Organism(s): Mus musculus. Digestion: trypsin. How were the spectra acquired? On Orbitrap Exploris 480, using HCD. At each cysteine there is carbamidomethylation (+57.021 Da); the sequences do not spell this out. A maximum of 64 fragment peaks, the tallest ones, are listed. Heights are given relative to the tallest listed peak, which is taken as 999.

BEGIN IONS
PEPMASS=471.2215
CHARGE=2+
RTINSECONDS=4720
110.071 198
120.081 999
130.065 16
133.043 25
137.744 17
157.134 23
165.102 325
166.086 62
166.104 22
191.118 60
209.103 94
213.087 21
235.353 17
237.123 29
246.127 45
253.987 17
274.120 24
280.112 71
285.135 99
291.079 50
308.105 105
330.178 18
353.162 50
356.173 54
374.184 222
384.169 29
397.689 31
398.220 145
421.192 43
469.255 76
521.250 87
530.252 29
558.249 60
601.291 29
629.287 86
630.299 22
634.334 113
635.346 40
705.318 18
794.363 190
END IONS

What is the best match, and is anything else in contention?
FCLFHAF (confidence 99%)

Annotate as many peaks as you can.
- 166.086: y1
- 237.123: y2
- 374.184: y3
- 521.250: y4
- 634.334: y5
- 794.363: y6
- 397.689: y6 2+
- 308.105: b2
- 421.192: b3
- 705.318: b5
- 353.162: b5 2+
- 356.173: y3-H2O
- 280.112: a2
- 209.103: int. HA
- 246.127: int. CL-CO
- 274.120: int. CL
- 285.135: int. FH
- 398.220: int. LFH
- 469.255: int. LFHA
- 558.249: int. CLFH
- 110.071: imm H
- 120.081: imm F
- 133.043: imm C(cam)